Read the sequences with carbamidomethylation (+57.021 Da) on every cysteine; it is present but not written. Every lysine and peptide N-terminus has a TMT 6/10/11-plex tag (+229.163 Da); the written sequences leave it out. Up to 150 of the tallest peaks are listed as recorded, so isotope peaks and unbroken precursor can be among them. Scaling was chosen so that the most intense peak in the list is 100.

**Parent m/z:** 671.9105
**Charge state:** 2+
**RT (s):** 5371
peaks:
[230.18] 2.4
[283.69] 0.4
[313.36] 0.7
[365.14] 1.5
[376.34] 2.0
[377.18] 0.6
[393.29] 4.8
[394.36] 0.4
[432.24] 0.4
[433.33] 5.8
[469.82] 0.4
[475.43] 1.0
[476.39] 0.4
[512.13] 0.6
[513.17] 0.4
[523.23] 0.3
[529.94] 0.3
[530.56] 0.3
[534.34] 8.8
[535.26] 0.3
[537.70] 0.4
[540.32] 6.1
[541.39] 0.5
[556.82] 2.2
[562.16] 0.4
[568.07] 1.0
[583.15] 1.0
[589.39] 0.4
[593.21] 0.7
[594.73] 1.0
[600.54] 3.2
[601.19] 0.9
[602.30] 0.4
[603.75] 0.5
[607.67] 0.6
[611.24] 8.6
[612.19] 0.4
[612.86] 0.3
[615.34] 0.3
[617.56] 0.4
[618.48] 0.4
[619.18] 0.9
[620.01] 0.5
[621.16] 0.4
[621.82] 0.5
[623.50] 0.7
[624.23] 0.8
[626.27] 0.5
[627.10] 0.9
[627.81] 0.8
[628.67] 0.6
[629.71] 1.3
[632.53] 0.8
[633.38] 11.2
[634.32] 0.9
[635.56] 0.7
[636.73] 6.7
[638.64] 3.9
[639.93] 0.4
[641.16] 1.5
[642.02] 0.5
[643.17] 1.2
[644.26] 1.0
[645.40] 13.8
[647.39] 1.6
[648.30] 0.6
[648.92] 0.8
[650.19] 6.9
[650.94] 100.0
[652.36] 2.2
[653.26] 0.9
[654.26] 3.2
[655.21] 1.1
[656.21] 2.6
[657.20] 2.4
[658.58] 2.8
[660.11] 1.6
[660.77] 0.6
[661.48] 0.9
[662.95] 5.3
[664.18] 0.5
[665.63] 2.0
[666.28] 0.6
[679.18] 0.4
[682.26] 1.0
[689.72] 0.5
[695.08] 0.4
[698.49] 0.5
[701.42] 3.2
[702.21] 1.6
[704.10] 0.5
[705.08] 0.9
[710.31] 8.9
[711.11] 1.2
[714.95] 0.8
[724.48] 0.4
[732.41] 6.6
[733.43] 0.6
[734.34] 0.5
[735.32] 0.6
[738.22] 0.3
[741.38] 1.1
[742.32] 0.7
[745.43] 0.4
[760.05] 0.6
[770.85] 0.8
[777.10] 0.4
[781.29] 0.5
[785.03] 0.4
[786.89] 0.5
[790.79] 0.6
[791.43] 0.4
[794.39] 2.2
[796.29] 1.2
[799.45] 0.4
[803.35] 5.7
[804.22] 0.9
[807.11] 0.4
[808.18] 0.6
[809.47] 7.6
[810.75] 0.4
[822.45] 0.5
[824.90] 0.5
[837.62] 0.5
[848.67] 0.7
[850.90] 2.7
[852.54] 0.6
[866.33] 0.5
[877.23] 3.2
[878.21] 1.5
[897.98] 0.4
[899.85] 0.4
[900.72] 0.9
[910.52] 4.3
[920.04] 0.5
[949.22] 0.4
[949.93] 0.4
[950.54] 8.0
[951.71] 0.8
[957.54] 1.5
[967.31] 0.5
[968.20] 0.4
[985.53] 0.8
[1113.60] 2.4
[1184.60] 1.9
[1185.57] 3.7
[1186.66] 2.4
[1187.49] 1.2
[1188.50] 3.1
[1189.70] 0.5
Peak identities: 393.29 (b1), 394.36 (b1 13C), 433.33 (y2), 534.34 (y3), 535.26 (y3 13C), 540.32 (b2), 541.39 (b2 13C), 611.24 (b3), 612.19 (b3 13C), 633.38 (y4), 634.32 (y4 13C), 662.95 (p-18^2), 710.31 (b4), 711.11 (b4 13C), 732.41 (y5), 733.43 (y5 13C), 809.47 (b5), 910.52 (b6), 950.54 (y7), 951.71 (y7 13C)
Assignment: YFAVVTGK, probability 99%
Modified residues: only the fixed ones; Chemical formula: C59[13C]8H105N11[15N]2O15; Theoretical neutral mass: 1341.8062 Da; Bond coverage: 6 of 7; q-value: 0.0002; Precursor neutral mass: 1341.806 Da; Termini: one end was not made by the enzyme; Order not fixed by the main ion series: G7-K8

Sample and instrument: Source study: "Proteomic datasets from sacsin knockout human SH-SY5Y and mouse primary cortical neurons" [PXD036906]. The analysed material came from Mus musculus. The proteins were cleaved with trypsin. Fragmentation method: CID. Fragments were measured at unit resolution, so match them within 0.5 m/z.